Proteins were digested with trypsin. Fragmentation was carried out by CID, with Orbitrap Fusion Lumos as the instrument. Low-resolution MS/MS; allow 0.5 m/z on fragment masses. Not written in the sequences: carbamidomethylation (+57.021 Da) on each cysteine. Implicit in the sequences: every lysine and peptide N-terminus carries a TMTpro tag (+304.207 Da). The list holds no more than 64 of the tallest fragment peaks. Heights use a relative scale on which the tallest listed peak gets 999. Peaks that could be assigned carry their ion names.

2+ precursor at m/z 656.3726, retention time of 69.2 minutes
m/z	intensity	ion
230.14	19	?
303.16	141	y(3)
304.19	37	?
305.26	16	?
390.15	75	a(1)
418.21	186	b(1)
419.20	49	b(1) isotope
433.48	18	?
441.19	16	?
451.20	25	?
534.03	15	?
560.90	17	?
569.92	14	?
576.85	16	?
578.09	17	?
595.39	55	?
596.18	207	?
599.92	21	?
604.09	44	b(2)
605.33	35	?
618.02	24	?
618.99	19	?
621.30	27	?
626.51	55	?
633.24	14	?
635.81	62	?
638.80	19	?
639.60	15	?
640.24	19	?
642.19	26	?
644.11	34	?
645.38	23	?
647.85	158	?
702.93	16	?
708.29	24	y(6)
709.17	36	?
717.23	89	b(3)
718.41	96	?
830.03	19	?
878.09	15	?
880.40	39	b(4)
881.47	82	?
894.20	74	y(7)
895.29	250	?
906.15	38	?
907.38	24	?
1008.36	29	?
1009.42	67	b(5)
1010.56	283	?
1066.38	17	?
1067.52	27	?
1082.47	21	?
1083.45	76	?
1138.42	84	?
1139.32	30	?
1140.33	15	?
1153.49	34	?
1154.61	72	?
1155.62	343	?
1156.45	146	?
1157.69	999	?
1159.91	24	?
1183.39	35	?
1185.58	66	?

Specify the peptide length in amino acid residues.
The peptide has 8 residues.

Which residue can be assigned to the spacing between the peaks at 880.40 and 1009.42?
The spacing of 129.02 matches glutamate (E), whose residue mass is 129.04.

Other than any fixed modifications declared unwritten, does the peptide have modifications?
No, none to report.

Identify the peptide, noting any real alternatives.
LWLYEGAR
Confidence: 0.98

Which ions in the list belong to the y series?
y3, y6 and y7.

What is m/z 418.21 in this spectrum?
Identity of m/z 418.21: b(1) - the first residue (L), charge 1+.

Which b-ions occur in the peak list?
b1, b2, b3, b4 and b5.

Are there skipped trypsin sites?
No, none.